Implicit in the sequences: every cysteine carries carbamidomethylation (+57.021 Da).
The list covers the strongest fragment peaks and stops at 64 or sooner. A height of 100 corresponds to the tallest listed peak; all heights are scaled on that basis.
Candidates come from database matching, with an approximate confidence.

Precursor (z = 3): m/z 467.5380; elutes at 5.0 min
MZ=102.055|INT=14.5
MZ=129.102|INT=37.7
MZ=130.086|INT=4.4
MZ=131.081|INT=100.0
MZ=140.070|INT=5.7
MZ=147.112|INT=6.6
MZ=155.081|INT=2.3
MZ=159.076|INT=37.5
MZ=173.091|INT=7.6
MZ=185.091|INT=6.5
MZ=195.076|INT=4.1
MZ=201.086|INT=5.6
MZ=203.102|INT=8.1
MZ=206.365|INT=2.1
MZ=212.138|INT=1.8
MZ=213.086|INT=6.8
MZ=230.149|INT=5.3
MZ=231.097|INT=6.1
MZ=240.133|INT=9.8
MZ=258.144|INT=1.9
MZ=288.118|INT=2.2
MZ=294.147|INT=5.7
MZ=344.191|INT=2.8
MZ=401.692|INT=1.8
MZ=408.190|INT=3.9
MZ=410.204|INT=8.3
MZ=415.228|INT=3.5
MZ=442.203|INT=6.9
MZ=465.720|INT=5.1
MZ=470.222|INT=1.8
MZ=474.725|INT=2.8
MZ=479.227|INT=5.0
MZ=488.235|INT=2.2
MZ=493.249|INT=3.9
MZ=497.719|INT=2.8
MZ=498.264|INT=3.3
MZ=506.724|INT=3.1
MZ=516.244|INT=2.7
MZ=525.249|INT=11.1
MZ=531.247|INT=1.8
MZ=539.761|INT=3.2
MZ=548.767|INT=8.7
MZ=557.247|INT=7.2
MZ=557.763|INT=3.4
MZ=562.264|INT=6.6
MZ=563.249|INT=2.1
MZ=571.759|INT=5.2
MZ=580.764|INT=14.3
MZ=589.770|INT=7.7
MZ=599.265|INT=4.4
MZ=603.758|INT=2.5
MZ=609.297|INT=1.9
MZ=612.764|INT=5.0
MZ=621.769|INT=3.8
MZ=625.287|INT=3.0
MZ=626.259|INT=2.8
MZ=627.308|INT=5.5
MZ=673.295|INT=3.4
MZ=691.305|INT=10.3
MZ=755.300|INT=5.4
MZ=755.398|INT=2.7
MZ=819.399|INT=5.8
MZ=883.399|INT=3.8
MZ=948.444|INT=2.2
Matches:
  SAETEKEM[+15.9949]ANM[+15.9949]K (confidence 99%)
Modified residues: oxidation on M8 and oxidation on M11
Elemental formula: C54H93N15O24S2
Calculated mass: 1399.5959 Da
Matched intensity: 78%
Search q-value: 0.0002
Peak labels: 147.112 y1; 294.147 y2; 408.190 y3; 479.227 y4; 626.259 y5; 755.300 y6; 883.399 y7; 442.203 y7²⁺; 506.724 y8²⁺; 557.247 y9²⁺; 621.769 y10²⁺; 159.076 b2; 288.118 b3; 129.102 y1-H2O; 130.086 y1-NH3; 230.149 y2-CH4SO; 344.191 y3-CH4SO; 415.228 y4-CH4SO; 562.264 y5-CH4SO; 691.305 y6-CH4SO; 819.399 y7-CH4SO; 410.204 y7-CH4SO²⁺; 948.444 y8-CH4SO; 474.725 y8-CH4SO²⁺; 497.719 y8-H2O²⁺; 525.249 y9-CH4SO²⁺; 589.770 y10-CH4SO²⁺; 612.764 y10-H2O²⁺; 131.081 a2; 173.091 int. AE-CO; 201.086 int. AE; 203.102 int. ET-CO; 213.086 int. ET-H2O; 231.097 int. ET; 240.133 int. EK-H2O; 258.144 int. EK; 488.235 int. ETEK; 102.055 E immonium

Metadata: organism=Mus musculus. The sample: genotype: wild type; treatment: anti-DBT antibody pull-down. Peptides were generated by digestion with trypsin. The fragmentation method was HCD, and the measurements were made on Q Exactive.